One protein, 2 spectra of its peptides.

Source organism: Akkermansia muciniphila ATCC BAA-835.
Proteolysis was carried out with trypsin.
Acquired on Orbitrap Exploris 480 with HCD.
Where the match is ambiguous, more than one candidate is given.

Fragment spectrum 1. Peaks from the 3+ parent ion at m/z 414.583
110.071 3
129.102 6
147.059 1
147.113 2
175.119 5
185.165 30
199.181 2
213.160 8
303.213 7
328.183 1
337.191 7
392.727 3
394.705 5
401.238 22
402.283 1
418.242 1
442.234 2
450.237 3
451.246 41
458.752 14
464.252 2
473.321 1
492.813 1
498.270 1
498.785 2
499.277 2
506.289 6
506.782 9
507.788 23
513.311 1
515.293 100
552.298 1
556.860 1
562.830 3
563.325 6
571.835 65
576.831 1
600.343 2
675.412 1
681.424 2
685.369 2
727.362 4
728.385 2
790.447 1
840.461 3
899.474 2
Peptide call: VLLDVQRDRK
Est. probability: 0.99
Annotation:
ion	m/z
y1-H2O	129.102
y1	147.113
a2	185.165
b2	213.160
y2	303.213
y6-NH3^2	392.727
y6^2	401.238
y3	418.242
y7-NH3^2	450.237
y7^2	458.752
y8-H2O^2	506.289
y8-NH3^2	506.782
y8^2	515.293
y9-H2O^2	562.830
y9-NH3^2	563.325
y9^2	571.835
y5-NH3	685.369
y7-NH3	899.474

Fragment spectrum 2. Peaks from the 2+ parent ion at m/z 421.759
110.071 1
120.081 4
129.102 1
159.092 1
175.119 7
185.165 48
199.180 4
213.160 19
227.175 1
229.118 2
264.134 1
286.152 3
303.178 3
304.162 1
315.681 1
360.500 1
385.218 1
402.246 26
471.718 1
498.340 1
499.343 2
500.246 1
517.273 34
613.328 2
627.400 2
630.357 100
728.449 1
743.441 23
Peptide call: VLLDVQR
Est. probability: 0.99
Annotation:
ion	m/z
y1	175.119
a2	185.165
internal-LL-CO	199.180
b2	213.160
internal-LL	227.175
internal-LD	229.118
y2-NH3	286.152
y2	303.178
y5^2	315.681
y3-NH3	385.218
y3	402.246
y4-NH3	500.246
y4	517.273
y5-NH3	613.328
y5	630.357
y6	743.441

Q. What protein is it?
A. Ribosome hibernation promoting factor (Amuc_0999, B2UQU2).

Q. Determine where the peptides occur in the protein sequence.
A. VLLDVQR (46-52), VLLDVQRDRK (46-55).

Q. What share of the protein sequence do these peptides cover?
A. The sequence coverage is 10 of 197 residues, equal to 5%.